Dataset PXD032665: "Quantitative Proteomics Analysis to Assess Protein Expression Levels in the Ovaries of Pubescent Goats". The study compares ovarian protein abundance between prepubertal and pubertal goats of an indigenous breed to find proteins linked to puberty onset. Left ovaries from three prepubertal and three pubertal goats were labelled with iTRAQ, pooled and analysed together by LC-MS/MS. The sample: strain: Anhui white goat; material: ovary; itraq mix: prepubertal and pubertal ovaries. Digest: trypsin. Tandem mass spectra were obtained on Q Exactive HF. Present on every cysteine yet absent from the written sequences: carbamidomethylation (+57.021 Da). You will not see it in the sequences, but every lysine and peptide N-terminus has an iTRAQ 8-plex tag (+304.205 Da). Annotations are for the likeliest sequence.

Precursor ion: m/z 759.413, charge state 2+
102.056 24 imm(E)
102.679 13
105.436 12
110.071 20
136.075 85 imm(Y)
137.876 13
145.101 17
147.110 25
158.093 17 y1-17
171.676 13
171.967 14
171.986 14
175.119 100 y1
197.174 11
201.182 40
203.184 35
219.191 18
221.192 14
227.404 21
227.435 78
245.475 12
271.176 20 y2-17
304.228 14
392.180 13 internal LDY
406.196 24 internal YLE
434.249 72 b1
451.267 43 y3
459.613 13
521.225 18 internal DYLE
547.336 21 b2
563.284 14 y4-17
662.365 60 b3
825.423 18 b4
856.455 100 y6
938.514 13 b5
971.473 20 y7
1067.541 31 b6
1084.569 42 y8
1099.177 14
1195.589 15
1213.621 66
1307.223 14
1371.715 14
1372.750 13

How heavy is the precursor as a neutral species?
1516.811 Da, from (m/z − 1.00728) × 2.

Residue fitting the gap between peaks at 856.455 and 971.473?
Gap of 115.018 observed, consistent with residue mass 115.027 for aspartate (D).

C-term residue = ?
Arginine, R.

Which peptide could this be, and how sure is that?
- ELDYLEYLR, probability 0.99

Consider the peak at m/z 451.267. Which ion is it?
The identity of the m/z 451.267 peak is y3: the last 3 residues (YLR), charge 1+.